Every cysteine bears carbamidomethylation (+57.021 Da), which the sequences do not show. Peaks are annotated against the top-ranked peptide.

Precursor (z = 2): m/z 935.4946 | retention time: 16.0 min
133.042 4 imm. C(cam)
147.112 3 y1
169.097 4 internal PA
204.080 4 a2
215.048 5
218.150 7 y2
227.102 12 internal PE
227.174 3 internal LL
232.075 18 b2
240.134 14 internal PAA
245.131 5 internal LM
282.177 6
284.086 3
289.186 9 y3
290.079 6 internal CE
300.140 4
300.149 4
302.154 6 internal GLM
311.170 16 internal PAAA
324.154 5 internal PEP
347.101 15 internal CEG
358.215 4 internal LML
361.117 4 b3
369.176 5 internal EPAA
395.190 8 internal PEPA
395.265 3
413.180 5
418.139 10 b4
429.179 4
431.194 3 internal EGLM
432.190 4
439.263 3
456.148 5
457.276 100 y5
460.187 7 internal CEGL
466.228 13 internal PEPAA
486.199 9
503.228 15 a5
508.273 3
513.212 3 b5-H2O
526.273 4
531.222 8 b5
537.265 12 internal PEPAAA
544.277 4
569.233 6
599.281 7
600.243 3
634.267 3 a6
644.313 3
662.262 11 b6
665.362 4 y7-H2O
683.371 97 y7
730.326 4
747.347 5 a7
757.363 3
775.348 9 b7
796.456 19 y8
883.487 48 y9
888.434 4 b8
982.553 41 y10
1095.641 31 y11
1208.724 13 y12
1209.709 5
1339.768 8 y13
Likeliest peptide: ACEGLMLLVSLPEPAAAK (confidence 99%)
Chemical formula: C82H140N20O25S2; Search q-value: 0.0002

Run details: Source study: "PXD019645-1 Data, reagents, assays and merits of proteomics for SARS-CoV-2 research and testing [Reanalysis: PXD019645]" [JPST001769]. The sample was digested using trypsin. The measurements were made on Orbitrap Fusion Lumos.